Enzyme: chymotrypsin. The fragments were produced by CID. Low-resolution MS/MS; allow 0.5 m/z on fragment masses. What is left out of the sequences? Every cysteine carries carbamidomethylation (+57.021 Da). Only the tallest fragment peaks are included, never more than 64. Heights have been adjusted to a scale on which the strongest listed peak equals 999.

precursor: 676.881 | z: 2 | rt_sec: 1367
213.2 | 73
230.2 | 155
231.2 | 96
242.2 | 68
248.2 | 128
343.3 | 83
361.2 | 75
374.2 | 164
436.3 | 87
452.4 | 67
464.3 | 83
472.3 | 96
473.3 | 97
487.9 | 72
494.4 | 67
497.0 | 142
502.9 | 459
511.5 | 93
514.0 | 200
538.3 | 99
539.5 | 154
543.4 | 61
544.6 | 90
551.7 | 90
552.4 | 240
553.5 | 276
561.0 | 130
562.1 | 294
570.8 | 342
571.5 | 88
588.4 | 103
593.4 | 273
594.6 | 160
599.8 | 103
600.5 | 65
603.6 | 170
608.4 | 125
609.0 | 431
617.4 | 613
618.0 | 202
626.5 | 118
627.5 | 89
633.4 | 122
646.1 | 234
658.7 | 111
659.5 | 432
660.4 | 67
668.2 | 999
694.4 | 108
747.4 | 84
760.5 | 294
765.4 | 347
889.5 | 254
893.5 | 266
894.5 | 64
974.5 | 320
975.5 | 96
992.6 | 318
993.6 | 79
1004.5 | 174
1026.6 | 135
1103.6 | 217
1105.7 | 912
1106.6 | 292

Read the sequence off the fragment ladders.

Charge 2+ and m/z 676.881 put the neutral mass of the precursor at 1351.747 Da.

For the y series, read from the C-terminus and start from water plus a proton (19.018):
y2 248.2: +229.2 = possibly D + N, or K/Q + T
y3 361.2: +113.0 = L/I
y5 588.4: +227.2 = possibly A + R, or K/Q + V, or L/I + N
y6 659.5: +71.1 = A
y7 760.5: +101.0 = T
y8 889.5: +129.0 = E
y9 1026.6: +137.1 = H
From: last y ion; to: whole peptide (MH+); difference: 326.2 = possibly Y + Y

The b series is read from the N-terminus and starts from a proton (1.007):
b2 213.2: +212.2 = possibly D + P, or L/I + V
b4 464.3: +251.1 = possibly H + N
b5 593.4: +129.1 = E
b6 694.4: +101.0 = T
b7 765.4: +71.0 = A
b8 893.5: +128.1 = K/Q
b9 992.6: +99.1 = V
b10 1105.7: +113.1 = L/I
From the last b ion up to MH+ less water: 229.0 = possibly D + N, or K/Q + T

The complement of y 1026.6 lies 114.0 from b 213.2: N

The steps fix <gap 212.2>NHETA(K/Q)VL<gap 229.2>, where a mass stands for residues that they leave open. I and L are not distinguished.

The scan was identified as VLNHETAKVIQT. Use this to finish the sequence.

212.2: VL, 212.152 by calculation
229.2: QT, 229.106 by calculation
Total: 1351.746 Da calculated, 1351.747 Da from the precursor.

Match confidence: almost certain
Ions assigned:
213.2 → b2
248.2 → y2
361.2 → y3
436.3 → a4
464.3 → b4
487.9 → b9-H2O²⁺
514.0 → y9²⁺
553.5 → b10²⁺
570.8 → y10²⁺
588.4 → y5
593.4 → b5
617.4 → b11²⁺
659.5 → y6
660.4 → y6+i
668.2 → precursor-H2O²⁺
694.4 → b6
747.4 → b7-H2O
760.5 → y7
765.4 → b7
889.5 → y8
893.5 → b8
894.5 → b8+i
974.5 → b9-H2O
992.6 → b9
993.6 → b9+i
1026.6 → y9
1105.7 → b10
1106.6 → b10+i